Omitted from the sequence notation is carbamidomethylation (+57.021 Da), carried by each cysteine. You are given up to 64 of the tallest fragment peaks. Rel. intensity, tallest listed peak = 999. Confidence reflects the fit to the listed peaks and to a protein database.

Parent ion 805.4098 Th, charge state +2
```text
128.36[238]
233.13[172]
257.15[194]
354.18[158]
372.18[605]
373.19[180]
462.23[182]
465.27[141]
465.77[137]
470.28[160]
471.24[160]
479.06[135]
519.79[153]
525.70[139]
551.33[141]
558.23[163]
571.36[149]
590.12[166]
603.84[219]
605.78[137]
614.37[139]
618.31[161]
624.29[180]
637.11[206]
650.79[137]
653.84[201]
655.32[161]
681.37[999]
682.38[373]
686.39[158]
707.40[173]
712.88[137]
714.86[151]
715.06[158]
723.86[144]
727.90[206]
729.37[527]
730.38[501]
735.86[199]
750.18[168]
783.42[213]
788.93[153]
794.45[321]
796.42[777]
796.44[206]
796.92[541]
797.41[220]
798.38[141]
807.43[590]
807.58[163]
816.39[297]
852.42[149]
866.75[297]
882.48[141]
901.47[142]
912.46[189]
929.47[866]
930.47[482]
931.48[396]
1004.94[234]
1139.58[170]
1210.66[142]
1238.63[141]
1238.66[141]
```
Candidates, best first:
1. RETNLDSLPLVDTH [99%]
Modifications: none | Formula: C68H112N20O25 | Calculated monoisotopic mass: 1608.8107 Da | Matched intensity: 44% | Bonds covered: 7 of 13 | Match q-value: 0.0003 | From protein: Vimentin (VIM, P08670) | Protein positions: 424-437 | Measured neutral mass: 1608.805 Da | Termini: one end was not made by the enzyme
Marked peaks: y2 = 257.15, y3 = 372.18, y4 = 471.24, y6 = 681.37, y7 = 794.45, b5 = 614.37, b6 = 729.37, b7 = 816.39, b8 = 929.47, b8^2 = 465.27, b10 = 1139.58, b11 = 1238.63, y3-18 = 354.18, b8-17 = 912.46, a8 = 901.47, a11 = 1210.66, precursor-18^2 = 796.42, y3 iso1 = 373.19, y6 iso1 = 682.38, b8 iso1 = 930.47

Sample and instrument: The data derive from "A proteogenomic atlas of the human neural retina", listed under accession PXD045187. This one is from Homo sapiens. Sample details: material: neural retina; clinical group: healthy (no visual impairment). The protease used was chymotrypsin. Data were collected on timsTOF Pro 2. Fragment tolerance: 0.5 m/z.